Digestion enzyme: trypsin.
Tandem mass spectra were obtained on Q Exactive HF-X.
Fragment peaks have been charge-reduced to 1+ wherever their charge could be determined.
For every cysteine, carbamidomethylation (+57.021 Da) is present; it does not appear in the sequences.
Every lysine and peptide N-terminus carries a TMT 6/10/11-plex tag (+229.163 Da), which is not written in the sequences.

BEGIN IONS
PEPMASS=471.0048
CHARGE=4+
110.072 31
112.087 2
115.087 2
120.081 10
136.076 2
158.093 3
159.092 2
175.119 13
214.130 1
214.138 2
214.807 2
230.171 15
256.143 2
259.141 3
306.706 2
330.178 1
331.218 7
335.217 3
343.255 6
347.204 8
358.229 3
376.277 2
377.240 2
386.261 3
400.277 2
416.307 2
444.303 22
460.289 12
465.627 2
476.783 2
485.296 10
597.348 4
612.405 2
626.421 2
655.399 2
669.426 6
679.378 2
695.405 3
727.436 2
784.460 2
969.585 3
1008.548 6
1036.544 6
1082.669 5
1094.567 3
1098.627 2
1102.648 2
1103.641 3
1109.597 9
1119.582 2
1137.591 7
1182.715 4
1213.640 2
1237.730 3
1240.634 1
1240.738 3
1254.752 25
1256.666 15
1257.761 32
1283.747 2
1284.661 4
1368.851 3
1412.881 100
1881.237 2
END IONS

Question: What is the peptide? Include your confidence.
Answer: FYRPNETFHLATR [firm, 99%]

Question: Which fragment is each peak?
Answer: 175.119 y1, 347.204 y3, 460.289 y4, 597.348 y5, 377.240 b1, 1036.544 b6, 1137.591 b7, 1284.661 b8, 158.093 y1-NH3, 259.141 y2-NH3, 330.178 y3-NH3, 679.378 b3-NH3, 1119.582 b7-H2O, 1008.548 a6, 1109.597 a7, 1256.666 a8, 110.072 Imm-H, 112.087 Imm-R-NH3, 120.081 Imm-F, 136.076 Imm-Y, 230.171 tag ion

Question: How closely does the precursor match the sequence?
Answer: Theoretical m/z 471.0047; mass error +0.3 ppm.

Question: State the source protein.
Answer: Protein polybromo-1 (PBRM1, Q86U86), residues 998 to 1010.

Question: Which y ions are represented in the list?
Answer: y1, y3, y4 and y5.

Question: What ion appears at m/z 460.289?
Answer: The identity of the m/z 460.289 peak is y4: the last 4 residues (LATR), charge 1+.